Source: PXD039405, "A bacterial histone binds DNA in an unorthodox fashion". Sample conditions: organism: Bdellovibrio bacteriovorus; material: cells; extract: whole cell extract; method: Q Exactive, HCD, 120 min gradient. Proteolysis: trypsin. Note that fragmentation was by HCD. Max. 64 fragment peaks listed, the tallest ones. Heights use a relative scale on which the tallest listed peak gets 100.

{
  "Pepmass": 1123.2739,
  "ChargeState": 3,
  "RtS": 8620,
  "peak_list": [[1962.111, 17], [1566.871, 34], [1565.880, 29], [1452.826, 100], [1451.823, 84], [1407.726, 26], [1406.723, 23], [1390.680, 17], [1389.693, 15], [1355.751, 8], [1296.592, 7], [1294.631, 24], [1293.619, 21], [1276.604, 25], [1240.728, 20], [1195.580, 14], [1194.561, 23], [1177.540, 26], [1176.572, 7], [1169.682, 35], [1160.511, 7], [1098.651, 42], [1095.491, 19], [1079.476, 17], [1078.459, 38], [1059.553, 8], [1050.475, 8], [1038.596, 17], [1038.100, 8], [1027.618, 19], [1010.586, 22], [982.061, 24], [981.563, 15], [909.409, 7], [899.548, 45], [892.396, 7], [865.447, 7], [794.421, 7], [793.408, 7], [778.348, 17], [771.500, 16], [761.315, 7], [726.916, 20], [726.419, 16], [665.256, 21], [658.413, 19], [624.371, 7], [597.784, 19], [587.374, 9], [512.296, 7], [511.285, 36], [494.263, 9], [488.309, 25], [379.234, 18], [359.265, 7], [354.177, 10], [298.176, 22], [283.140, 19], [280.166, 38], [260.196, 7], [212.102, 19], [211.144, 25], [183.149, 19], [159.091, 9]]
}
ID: QYFNELNWVVLPLSVNPNAAAQGALAVEVLK
How sure: confident, 99%
Mods: none
Explained intensity: 86%
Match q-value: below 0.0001
Protein's organism: Bdellovibrio bacteriovorus
Residues the ladder does not order: Q1-N7, P12-V15, P17-N18, G23-A24, L30-K31
Fragment annotation:
y2: 260.196
y3: 359.265
y4: 488.309
y5: 587.374
y6: 658.413
y7: 771.500
y9: 899.548
y10: 1027.618
y11: 1098.651
y12: 1169.682
y13: 1240.728
y15: 1451.823
y15²⁺: 726.419
y16: 1565.880
y20: 1962.111
y20²⁺: 981.563
y21²⁺: 1038.100
b7: 909.409
b8: 1095.491
b9: 1194.561
b10: 1293.619
b11: 1406.723
y10-NH3: 1010.586
b5-NH3: 665.256
b6-NH3: 778.348
b7-NH3: 892.396
b8-NH3: 1078.459
b9-NH3: 1177.540
b10-NH3: 1276.604
b11-NH3: 1389.693
internal LP-CO: 183.149
internal LP: 211.144
internal NP: 212.102
internal PLS-H2O: 280.166
internal PNA: 283.140
internal PLS: 298.176
internal PNAA: 354.177
internal PLSVN: 511.285
imm. W: 159.091
y15²⁺ M+1: 726.916
y20²⁺ M+1: 982.061
y21²⁺ M+1: 1038.596
b10 M+1: 1294.631
b11 M+1: 1407.726
y15 M+1: 1452.826
y16 M+1: 1566.871